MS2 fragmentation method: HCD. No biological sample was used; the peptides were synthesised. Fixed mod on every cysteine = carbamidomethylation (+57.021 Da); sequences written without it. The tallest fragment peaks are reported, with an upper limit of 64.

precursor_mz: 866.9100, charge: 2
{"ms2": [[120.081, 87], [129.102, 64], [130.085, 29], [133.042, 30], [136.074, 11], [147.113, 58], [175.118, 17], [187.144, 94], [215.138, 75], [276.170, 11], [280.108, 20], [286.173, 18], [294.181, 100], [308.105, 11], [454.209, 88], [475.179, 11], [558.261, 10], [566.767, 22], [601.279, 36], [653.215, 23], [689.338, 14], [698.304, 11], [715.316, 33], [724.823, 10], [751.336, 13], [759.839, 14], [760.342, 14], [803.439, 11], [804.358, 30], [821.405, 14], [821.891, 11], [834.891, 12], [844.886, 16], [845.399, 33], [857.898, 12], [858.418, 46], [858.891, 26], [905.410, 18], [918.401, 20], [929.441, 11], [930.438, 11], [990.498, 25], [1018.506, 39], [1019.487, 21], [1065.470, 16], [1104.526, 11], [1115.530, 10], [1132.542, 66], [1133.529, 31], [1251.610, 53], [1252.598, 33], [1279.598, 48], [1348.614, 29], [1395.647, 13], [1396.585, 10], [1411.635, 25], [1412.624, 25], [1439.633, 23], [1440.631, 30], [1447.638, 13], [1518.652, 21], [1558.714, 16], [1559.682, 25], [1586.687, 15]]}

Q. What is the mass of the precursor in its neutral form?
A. Neutral mass = 2 × (m/z − 1.00728) = 1731.805 Da.

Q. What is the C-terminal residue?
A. The residue is lysine (K).

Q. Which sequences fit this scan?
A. TLASCRDTLNFCFK, very strong

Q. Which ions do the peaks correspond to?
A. {"y2": 294.181, "a2": 187.144, "y3": 454.209, "imm. F": 120.081, "b2": 215.138, "b10": 1132.542, "y1-H2O": 129.102, "y1": 147.113, "a11": 1251.610, "b11": 1279.598, "b9": 1018.506, "y4": 601.279, "y5": 715.316, "b7": 804.358, "b12 iso1": 1440.631, "imm. C(cam)": 133.042, "y1-NH3": 130.085, "a9": 990.498, "a12": 1411.635, "b12": 1439.633, "b10++": 566.767, "y12": 1518.652, "int. FC-CO": 280.108, "b8": 905.410, "b3": 286.173, "a13": 1558.714, "b13": 1586.687, "y12++ iso1": 760.342, "y12++": 759.839, "b6": 689.338, "y12-NH3++": 751.336, "y11": 1447.638, "precursor-H2O++": 857.898, "y7 iso1": 930.438, "int. FC": 308.105, "y2-H2O": 276.170, "y5-NH3": 698.304, "y7": 929.441, "b10-NH3++": 558.261, "b10-NH3": 1115.530}